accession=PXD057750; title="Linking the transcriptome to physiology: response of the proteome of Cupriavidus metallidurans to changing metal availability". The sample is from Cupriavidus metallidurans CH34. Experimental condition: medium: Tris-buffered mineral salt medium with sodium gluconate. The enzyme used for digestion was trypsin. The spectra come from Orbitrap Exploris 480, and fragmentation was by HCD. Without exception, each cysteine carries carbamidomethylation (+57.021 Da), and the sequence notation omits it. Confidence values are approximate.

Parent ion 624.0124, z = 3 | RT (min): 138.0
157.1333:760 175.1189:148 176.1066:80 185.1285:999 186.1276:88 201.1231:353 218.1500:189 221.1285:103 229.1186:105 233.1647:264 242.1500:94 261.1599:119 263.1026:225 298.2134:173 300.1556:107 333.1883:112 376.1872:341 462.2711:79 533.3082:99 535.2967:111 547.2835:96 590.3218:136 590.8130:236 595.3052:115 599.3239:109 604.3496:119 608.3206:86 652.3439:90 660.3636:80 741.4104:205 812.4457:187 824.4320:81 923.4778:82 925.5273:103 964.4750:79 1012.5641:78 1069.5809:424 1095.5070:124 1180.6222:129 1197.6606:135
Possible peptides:
#1 LALFDIQGSLAHAAMLAK [99%]
Mods: none; Theoretical neutral mass: 1869.0182 Da; Matched intensity: 79%; Bonds covered: 12 of 17; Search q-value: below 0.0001; Precursor neutral mass: 1869.015 Da; Order taken from the database: L1-A2, F4-I6, M15-L16, A17-K18
Peak identities:
| m/z | ion |
|---|---|
| 157.1333 | a2 |
| 185.1285 | b2 |
| 201.1231 | y2-NH3 |
| 218.1500 | y2 |
| 229.1186 | int(DI) |
| 233.1647 | int(LF-CO) |
| 242.1500 | int(IQ) |
| 261.1599 | int(LF) |
| 263.1026 | int(FD) |
| 298.2134 | b3 |
| 376.1872 | int(LFD) |
| 462.2711 | y4 |
| 533.3082 | y5 |
| 535.2967 | y11++ |
| 590.3218 | y12-H2O++ |
| 590.8130 | y12-NH3++ |
| 599.3239 | y12++ |
| 604.3496 | y6 |
| 660.3636 | b13-H2O++ |
| 741.4104 | y7 |
| 812.4457 | y8 |
| 925.5273 | y9 |
| 1012.5641 | y10 |
| 1069.5809 | y11 |
| 1180.6222 | y12-NH3 |